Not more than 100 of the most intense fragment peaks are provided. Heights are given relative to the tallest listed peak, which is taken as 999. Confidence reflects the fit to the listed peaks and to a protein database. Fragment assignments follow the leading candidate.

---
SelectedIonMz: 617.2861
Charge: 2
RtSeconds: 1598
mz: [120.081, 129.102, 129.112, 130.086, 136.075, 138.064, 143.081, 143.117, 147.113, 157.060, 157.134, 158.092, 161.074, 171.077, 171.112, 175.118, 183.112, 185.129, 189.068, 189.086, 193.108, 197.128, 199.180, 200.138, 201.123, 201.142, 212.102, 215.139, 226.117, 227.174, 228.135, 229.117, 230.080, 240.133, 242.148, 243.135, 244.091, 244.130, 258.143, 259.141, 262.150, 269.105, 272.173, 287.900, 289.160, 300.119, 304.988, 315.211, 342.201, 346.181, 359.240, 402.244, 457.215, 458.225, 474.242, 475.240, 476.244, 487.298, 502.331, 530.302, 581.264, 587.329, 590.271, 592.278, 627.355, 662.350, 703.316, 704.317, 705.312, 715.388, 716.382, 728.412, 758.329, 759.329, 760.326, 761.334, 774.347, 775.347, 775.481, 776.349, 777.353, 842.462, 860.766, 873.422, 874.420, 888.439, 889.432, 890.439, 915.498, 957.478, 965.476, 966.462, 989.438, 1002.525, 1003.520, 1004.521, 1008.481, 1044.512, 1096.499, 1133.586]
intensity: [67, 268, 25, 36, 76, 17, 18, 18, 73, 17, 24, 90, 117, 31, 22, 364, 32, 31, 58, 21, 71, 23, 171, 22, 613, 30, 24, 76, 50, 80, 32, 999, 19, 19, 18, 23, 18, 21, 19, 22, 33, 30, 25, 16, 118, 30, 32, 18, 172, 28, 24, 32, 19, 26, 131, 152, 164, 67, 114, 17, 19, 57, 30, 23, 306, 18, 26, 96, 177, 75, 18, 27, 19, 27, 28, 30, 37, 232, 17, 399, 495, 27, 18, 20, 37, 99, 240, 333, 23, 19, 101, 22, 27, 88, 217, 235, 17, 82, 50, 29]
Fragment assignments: 129.112 Imm-R; 158.092 y1-NH3; 175.118 y1; 200.138 a2; 228.135 b2; 457.215 y4-NH3; 458.225 b4; 474.242 y4; 705.312 y6; 759.329 y7-NH3; 760.326 b7; 776.349 y7
Assignment: QVETAC[Carbamidomethyl]APAMR (0.90)
Mods: carbamidomethylation on C6
Elemental formula: C49H84N16O17S2
Theoretical neutral mass: 1232.5642 Da
Error: -5.3 ppm
Explained intensity: 15%
Backbone bonds with an ion: 5 of 10
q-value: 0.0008
Source protein: Carbohydrate sulfotransferase 7 (Chst7, Q9EP78)
Precursor neutral mass: 1232.558 Da

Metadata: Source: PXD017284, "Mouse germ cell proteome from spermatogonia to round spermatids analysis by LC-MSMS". The sample was taken from Mus musculus. Experimental condition: material: male germ cells; fraction: fraction 1. Digestion of the proteins employed trypsin. Spectra were acquired by HCD fragmentation; the instrument was Q Exactive HF.